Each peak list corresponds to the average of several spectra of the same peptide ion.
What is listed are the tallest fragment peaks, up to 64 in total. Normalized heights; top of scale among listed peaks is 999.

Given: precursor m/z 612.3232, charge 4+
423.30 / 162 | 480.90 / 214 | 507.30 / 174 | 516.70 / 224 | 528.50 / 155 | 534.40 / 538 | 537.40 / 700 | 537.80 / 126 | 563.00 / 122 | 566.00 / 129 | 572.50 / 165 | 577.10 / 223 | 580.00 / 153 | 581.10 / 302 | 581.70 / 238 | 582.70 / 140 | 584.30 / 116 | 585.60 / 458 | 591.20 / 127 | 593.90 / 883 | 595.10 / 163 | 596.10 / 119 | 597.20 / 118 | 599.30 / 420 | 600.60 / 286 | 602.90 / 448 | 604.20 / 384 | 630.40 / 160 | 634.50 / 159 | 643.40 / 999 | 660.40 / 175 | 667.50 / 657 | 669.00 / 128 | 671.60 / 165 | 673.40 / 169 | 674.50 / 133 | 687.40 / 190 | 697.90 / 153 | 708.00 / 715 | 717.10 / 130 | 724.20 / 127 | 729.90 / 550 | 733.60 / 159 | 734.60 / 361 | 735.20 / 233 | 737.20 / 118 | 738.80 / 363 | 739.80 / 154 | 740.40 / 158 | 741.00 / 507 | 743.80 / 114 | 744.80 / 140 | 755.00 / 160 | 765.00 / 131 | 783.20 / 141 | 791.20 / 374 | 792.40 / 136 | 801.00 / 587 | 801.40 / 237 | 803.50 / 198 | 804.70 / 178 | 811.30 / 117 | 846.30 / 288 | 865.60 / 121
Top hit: KLTTDASEWEVLLDGEKVGEVK, probability 90%
Formula: C108H176N26O38; Explained intensity: 29%; Bonds covered: 8 of 21; Organism: Escherichia coli; Stretches of unproven order: K1-A6, L13-E20, V21-K22
Peak assignments: 534.40 y14^3, 593.90 y11^2, 630.40 b6, 643.40 y12^2, 687.40 b12^2, 708.00 y13^2, 734.60 b20^3, 801.00 y14^2, 846.30 b8, 865.60 y15^2

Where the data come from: Sample source (organism): Escherichia coli. For these spectra the fragmentation method was CID. Fragment masses are of low resolution, good to about 0.5 m/z.